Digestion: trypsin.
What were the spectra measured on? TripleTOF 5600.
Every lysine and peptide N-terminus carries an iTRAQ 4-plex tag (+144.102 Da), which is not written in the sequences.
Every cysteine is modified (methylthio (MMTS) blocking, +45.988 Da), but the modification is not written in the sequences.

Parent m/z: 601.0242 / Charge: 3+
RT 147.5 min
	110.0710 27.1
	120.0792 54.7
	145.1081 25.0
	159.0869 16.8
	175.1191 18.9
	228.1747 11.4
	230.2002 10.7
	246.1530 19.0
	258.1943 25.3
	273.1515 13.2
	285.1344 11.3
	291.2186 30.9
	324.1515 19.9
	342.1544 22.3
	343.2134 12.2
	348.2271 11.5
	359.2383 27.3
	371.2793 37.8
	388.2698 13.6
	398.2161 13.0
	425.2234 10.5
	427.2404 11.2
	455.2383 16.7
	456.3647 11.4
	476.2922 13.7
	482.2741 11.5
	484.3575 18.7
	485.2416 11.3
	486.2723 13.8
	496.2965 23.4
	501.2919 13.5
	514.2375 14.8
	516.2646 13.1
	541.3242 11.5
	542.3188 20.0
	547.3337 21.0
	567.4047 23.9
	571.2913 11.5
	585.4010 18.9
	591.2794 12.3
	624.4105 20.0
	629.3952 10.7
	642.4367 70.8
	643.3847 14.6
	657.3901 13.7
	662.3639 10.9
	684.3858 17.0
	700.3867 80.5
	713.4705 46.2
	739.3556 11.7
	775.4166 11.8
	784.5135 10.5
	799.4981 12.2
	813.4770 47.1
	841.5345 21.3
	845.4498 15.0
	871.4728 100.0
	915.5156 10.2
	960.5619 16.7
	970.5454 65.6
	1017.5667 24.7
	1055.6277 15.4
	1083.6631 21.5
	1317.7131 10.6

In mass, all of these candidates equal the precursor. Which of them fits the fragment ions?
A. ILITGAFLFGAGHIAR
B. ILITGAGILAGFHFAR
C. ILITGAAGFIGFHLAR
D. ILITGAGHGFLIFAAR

Selected: C, ILITGAAGFIGFHLAR.

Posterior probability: 99%
Peak labels:
700.3867	y6
642.4367	b5
120.0792	imm F
813.4770	y7
713.4705	b6
371.2793	b2
359.2383	y3
110.0710	imm H
258.1943	b1
145.1081	tag ion
1017.5667	y9
567.4047	b4-H2O
496.2965	y4
342.1544	int(GFH)
1083.6631	b10-H2O
841.5345	b8
624.4105	b5-H2O
246.1530	y2
585.4010	b4
175.1191	y1
484.3575	b3
455.2383	int(IGFH)
456.3647	a3
285.1344	int(FH)
230.2002	a1
1317.7131	y13
784.5135	b7